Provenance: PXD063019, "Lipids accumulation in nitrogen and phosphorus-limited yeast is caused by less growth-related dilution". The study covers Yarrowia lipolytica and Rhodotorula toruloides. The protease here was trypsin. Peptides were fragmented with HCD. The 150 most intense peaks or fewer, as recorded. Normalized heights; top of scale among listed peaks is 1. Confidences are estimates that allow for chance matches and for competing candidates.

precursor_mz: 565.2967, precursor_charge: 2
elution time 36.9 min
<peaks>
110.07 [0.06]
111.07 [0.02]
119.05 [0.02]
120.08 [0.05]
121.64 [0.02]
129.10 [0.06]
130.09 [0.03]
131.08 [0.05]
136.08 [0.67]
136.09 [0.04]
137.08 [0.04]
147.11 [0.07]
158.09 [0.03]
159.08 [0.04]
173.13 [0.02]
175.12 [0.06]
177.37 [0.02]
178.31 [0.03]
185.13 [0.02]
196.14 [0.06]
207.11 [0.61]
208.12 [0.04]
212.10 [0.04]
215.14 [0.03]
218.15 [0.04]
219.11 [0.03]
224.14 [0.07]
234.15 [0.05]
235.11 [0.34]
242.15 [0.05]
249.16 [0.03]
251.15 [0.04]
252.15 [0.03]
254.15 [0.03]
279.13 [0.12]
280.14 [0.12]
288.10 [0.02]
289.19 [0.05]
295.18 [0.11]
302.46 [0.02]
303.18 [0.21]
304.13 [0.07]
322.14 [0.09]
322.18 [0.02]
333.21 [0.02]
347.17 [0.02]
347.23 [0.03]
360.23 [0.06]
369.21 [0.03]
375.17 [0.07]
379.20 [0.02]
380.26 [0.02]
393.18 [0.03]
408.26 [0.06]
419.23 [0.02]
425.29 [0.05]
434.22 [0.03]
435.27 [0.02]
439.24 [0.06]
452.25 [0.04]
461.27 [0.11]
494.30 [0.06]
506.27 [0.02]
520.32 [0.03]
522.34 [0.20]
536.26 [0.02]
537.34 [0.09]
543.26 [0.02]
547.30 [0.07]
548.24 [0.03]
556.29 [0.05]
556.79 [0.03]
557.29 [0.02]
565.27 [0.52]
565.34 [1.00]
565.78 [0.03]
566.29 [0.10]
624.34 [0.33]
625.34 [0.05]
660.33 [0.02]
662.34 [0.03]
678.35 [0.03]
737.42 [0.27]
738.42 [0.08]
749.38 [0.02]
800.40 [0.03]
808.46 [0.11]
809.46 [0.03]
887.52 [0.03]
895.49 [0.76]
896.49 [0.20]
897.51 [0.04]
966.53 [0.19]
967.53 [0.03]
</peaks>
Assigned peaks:
895.49: y9
136.08: Imm-Y
207.11: a2
235.11: b2
624.34: y6
737.42: y7
896.49: y9 13C
966.53: y10
461.27: y5
808.46: y8
322.14: b3
738.42: y7 13C
304.13: b3-H2O
147.11: y1
375.17: b4-H2O
129.10: y1-H2O
439.24: y9-H2O 2+
360.23: y4
556.29: p-H2O 2+
625.34: y6 13C
131.08: int AS-CO
289.19: y3
159.08: int AS
208.12: a2 13C
218.15: y2
137.08: Imm-Y 13C
967.53: y10 13C
809.46: y8 13C
130.09: y1-NH3
369.21: y7 2+
556.79: p-H2O 2+ 13C
393.18: b4
557.29: p-H2O 2+ 13C2
185.13: int AL
506.27: b5
Potential peptides:
1) YASALYTAAAK | very strong, 99%
Formula: C52H80N12O16
Calculated monoisotopic mass: 1128.5815 Da
Mass error: -2.4 ppm
Intensity explained: 53%
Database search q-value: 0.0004
Measured neutral mass: 1128.579 Da
Stretches of unproven order: none